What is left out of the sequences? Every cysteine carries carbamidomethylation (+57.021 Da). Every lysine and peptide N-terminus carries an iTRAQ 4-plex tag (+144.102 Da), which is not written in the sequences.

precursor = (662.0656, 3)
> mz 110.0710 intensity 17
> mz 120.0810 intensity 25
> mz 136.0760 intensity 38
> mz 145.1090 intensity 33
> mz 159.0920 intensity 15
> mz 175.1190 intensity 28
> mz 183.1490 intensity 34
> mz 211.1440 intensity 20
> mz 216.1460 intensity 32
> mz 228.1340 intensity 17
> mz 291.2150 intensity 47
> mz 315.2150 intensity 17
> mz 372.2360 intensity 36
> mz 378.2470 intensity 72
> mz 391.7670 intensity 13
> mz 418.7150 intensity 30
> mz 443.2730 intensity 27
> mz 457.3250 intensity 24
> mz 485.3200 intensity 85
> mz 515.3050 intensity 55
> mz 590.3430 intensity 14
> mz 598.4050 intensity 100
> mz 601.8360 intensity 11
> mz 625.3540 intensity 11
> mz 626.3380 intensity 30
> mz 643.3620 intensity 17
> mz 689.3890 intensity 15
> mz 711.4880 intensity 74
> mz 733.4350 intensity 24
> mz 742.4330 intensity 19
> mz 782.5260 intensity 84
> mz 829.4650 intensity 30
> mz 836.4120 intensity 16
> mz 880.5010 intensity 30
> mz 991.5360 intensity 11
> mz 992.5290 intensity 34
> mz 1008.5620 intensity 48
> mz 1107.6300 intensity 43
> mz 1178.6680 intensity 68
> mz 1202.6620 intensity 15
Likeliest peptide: LNILLAPIYSVQHSK
Match confidence: 0.99
Explained intensity: 66%
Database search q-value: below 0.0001
Order not shown by the fragments: L1-N2, P7-I8
Labelled peaks:
110.0710 Imm-H
136.0760 Imm-Y
145.1090 whole tag
183.1490 int(PI-CO)
211.1440 int(PI)
228.1340 int(NI)
291.2150 y1
372.2360 b2
378.2470 y2
457.3250 a3
485.3200 b3
515.3050 y3
598.4050 b4
601.8360 y9²⁺
625.3540 y4-H2O
626.3380 y4-NH3
643.3620 y4
711.4880 b5
742.4330 y5
782.5260 b6
829.4650 y6
992.5290 y7
1202.6620 y9

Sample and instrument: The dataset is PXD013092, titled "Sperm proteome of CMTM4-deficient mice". Organism of origin: Mus musculus. Sample details: material: sperm; itraq mix: Cmtm4 knockout and wild type. Proteins were subjected to digestion with trypsin. The measurements were made on Q Exactive.